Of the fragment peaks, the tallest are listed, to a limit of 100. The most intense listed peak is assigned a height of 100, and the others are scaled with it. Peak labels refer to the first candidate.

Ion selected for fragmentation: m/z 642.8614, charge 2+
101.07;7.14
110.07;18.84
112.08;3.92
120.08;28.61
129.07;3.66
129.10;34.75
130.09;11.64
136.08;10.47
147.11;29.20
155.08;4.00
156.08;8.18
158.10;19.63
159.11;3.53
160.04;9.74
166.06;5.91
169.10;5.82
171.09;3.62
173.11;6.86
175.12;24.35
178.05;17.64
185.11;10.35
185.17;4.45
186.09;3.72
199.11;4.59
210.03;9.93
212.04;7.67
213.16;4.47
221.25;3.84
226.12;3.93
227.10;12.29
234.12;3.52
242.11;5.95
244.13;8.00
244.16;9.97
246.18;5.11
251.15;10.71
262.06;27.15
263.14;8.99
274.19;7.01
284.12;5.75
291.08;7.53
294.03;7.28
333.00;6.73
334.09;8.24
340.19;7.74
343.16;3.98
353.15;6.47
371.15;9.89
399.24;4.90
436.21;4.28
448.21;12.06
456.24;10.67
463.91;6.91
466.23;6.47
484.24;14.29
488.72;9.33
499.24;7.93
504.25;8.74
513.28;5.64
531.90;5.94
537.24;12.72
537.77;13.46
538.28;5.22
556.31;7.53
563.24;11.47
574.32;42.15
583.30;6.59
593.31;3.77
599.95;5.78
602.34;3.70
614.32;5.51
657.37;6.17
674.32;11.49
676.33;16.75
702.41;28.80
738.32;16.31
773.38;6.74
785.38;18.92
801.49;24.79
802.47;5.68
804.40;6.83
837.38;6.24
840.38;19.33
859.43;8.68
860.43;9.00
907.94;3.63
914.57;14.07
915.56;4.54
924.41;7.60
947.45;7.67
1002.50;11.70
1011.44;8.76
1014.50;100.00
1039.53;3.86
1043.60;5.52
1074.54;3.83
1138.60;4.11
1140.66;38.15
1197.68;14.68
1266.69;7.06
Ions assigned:
m/z 147.11: y1 +K
m/z 246.18: y2 +V
m/z 574.32: y6
m/z 702.41: y7 +K
m/z 801.49: y8 +V
m/z 914.57: y9 +L
m/z 1043.60: y10 +E
m/z 1140.66: y11 +P
m/z 1197.68: y12 +G
m/z 242.11: b3 +SGP
m/z 371.15: b4 +E
m/z 484.24: b5 +L
m/z 583.30: b6 +V
m/z 1039.53: b11
m/z 1138.60: b12 +V
m/z 129.10: y1-H2O
m/z 130.09: y1-NH3
m/z 556.31: y6-H2O
m/z 353.15: b4-H2O
m/z 466.23: b5-H2O
m/z 343.16: a4
m/z 456.24: a5
m/z 284.12: internal GPE
m/z 340.19: internal PEL
Rank 1: SGPELVKP[Oxidation]GASVK
Assignment confidence: moderate, 70%
Competing matches: nothing close
Measured neutral mass: 1283.708 Da

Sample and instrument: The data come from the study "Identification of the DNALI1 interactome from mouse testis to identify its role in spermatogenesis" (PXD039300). The sample material stems from Mus musculus. The sample: material: testis; genotype: wild type; treatment: anti-DNALI1 immunoprecipitation; extract: anti-DNALI1 immunoprecipitate; method: Orbitrap Fusion HCD DDA. The peptides result from digestion with trypsin. These are deconvoluted peaks, so an ion of higher charge, the precursor included, can appear at its 1+ m/z.